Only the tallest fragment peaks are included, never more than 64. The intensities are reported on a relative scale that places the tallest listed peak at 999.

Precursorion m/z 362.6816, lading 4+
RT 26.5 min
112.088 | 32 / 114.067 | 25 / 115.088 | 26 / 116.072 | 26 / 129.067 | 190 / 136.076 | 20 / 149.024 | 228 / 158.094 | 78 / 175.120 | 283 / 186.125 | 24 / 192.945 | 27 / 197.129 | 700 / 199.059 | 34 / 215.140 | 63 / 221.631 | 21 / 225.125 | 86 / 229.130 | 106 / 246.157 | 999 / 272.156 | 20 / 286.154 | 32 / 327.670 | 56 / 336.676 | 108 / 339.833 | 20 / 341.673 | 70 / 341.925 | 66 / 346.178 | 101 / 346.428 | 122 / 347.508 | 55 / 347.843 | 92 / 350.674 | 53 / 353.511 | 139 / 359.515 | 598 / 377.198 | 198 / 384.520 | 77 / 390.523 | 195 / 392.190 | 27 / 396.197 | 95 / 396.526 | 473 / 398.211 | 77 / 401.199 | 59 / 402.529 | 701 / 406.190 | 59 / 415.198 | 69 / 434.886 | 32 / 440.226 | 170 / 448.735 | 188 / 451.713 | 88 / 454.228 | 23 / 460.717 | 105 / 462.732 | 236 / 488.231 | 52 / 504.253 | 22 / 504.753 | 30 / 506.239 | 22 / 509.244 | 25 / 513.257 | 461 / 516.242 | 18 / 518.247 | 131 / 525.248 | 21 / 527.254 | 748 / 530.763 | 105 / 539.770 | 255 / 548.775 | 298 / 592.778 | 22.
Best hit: EIEREREEMAR
Reliability: 99%
Close rivals: none
Formula: C57H98N20O22S; Intensity explained: 51%; Backbone bonds with an ion: 9 of 10; Taxon: Homo sapiens
Fragment matches:
imm(R-NH3)	112.088
y1-NH3	158.094
y1	175.120
a2	215.140
b2-H2O	225.125
y2-NH3	229.130
y2	246.157
int ER	286.154
y8^3	359.515
y3	377.198
y6^2	396.197
b6-H2O^2	398.211
y9^3	402.529
int ERE	415.198
y10^3	440.226
y7-H2O^2	451.713
y7^2	460.717
b7-H2O^2	462.732
y4-H2O	488.231
y4	506.239
b8-H2O^2	527.254
b9-H2O^2	592.778

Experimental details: The sample under study is from Homo sapiens. Digestion was done with trypsin. Note that fragmentation was by HCD.